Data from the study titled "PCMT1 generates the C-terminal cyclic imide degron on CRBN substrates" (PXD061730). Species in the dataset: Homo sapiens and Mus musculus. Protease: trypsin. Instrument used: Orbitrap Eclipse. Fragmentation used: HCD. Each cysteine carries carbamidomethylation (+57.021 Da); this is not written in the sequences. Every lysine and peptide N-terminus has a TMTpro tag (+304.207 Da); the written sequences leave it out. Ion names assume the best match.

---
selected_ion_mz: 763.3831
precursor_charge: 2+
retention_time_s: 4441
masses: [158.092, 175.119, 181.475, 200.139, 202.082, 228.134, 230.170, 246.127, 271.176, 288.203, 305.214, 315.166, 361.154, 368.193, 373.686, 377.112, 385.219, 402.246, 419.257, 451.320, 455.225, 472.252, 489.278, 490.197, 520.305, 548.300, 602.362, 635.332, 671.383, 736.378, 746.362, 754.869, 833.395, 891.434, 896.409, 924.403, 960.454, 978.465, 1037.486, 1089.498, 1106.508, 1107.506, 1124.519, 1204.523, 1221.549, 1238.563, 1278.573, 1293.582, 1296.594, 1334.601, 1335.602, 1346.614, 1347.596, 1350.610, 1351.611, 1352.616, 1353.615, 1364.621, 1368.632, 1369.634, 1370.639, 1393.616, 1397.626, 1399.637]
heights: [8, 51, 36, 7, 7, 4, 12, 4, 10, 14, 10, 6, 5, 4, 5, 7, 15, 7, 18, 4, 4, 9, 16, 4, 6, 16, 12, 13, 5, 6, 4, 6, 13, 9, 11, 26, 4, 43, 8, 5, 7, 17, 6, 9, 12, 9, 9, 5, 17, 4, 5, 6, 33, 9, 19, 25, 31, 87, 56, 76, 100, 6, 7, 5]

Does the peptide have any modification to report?
No modifications to list.

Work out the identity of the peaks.
y1 (175.12) | y8 (978.47) | b5 (924.40) | b1 (419.26) | y9 (1107.51) | b2 (548.30) | y4 (489.28) | y3-NH3 (385.22) | y2 (288.20) | b3 (635.33) | y5 (602.36) | a5 (896.41) | y2-NH3 (271.18) | intact tag (305.21) | y7 (891.43) | b8 (1238.56) | y4-NH3 (472.25) | y1-NH3 (158.09) | b6 (1037.49) | b7-H2O (1106.51) | internal SEC (377.11) | y3 (402.25) | prec-NH3²⁺ (754.87) | internal LSN (315.17) | a2 (520.31) | b7 (1124.52) | y9-H2O (1089.50) | internal CLS (361.15) | b4-H2O (746.36) | internal SECL (490.20) | y8-H2O (960.45)

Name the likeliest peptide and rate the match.
NESECLSNIR (prob. 0.99)

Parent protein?
Rho guanine nucleotide exchange factor 7 (Arhgef7, Q9ES28, Mus musculus), residues 62 to 71.

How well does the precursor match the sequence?
The error is -0.7 ppm, given a calculated m/z of 763.3836.

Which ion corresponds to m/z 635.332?
Peak at m/z 635.332, assigned b3: the first 3 residues (NES), charge 1+.

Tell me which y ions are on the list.
y1, y2, y3, y4, y5, y7, y8 and y9.